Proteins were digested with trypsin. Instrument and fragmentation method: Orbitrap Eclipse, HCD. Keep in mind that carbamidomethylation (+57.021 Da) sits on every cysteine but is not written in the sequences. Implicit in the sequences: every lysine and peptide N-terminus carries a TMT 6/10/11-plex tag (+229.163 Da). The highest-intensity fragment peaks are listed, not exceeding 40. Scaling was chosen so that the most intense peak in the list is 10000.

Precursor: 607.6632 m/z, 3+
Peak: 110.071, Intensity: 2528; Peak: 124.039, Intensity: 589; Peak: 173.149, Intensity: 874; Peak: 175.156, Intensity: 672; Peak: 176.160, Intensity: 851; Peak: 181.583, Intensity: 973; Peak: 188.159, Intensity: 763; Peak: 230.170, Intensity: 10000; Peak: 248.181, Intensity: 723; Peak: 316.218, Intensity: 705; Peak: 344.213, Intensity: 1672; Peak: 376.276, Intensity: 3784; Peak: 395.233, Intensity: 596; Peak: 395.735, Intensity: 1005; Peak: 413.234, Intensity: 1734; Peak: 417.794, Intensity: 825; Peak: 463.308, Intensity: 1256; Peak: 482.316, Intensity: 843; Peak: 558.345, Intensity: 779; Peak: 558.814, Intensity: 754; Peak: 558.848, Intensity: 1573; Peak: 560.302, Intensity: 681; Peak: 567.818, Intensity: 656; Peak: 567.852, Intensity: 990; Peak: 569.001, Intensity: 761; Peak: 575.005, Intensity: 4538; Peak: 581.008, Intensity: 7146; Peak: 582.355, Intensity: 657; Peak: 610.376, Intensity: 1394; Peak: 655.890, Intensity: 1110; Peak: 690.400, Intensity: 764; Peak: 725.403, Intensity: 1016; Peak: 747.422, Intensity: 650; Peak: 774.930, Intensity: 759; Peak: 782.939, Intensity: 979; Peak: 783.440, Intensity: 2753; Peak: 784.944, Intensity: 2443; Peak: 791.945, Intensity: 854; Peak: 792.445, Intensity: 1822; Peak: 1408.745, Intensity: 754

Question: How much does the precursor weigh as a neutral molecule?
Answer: 1819.968 Da, which is the difference m/z − 1.00728 multiplied by 3.

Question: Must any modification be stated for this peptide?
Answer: Yes: phosphorylation on S2.

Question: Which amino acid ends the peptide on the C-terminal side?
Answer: Lysine (K)

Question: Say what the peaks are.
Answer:
ion	m/z
tag ion	230.170
precursor-H3PO4+++	575.005
y1+	376.276
b2-H3PO4+	413.234
b1+	344.213
y7++	655.890
y4++	482.316
y3++	417.794
y8-H3PO4++	690.400
a1+	316.218
b3-H3PO4+	560.302
y6++	582.355

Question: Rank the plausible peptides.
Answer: NS[+79.9663]FAEETKK
Conf.: confident
Close rivals: nothing close

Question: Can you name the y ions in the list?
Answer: y1, y3, y4, y6 and y7.